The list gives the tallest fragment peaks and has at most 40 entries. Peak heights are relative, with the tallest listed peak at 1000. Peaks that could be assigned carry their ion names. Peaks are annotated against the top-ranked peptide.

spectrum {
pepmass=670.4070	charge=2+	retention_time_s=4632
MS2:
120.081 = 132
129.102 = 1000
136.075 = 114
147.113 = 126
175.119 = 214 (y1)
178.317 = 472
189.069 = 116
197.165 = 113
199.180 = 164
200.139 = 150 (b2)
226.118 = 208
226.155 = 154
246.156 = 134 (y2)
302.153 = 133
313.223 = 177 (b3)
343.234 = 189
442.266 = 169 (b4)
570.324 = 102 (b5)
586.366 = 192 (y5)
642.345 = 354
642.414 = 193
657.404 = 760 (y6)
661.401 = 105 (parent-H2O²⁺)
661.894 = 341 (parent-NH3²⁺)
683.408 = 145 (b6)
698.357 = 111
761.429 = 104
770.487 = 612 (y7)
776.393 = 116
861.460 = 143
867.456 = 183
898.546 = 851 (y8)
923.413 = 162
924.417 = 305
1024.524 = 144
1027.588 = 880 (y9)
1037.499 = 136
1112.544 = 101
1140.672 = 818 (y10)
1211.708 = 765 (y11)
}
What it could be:
1. KALEQIANLIAR, probability 99%
Elemental formula: C59H106N18O17; Monoisotopic mass: 1338.7983 Da; Precursor error: +0.8 ppm; Matched intensity: 56%; Cleavages seen: 9 of 11; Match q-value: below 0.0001; Order not shown by the fragments: N8-I10

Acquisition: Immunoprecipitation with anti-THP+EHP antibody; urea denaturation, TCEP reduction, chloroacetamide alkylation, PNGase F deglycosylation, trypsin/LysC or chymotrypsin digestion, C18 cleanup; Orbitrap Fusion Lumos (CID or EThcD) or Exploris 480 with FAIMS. The sample: organism: Homo sapiens; method: Orbitrap Fusion Lumos, trypsin digest, EThcD. Digested with trypsin. The method of fragmentation was HCD.